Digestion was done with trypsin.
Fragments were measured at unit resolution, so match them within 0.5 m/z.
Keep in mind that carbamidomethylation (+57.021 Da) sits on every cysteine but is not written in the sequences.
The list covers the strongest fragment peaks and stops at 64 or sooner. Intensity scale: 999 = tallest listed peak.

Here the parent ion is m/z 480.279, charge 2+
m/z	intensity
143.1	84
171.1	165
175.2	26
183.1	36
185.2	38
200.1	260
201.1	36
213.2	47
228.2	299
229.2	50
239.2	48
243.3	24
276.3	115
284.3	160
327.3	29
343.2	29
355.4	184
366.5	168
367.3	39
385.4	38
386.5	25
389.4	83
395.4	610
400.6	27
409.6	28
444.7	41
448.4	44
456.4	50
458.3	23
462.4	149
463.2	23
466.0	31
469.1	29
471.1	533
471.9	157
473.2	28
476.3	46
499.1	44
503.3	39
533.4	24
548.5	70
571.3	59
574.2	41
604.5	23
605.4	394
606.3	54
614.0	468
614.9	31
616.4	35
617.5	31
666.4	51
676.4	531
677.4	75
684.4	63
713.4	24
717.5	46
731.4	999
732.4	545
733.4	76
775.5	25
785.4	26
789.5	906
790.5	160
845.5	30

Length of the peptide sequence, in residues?
9 amino acid residues.

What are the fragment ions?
{"789.5": "y7", "395.4": "y7^2+", "471.1": "prec-18^2+", "676.4": "y6", "605.4": "y5", "355.4": "b4", "171.1": "b2", "790.5": "y7 13C", "284.3": "b3", "276.3": "y2", "143.1": "a2", "389.4": "y3", "677.4": "y6 13C", "684.4": "b7", "571.3": "b6", "606.3": "y5 13C", "666.4": "b7-18", "476.3": "y4", "327.3": "a4", "175.2": "y1", "458.3": "y4-18"}

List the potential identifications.
1. AVLAESITR (confident, 99%)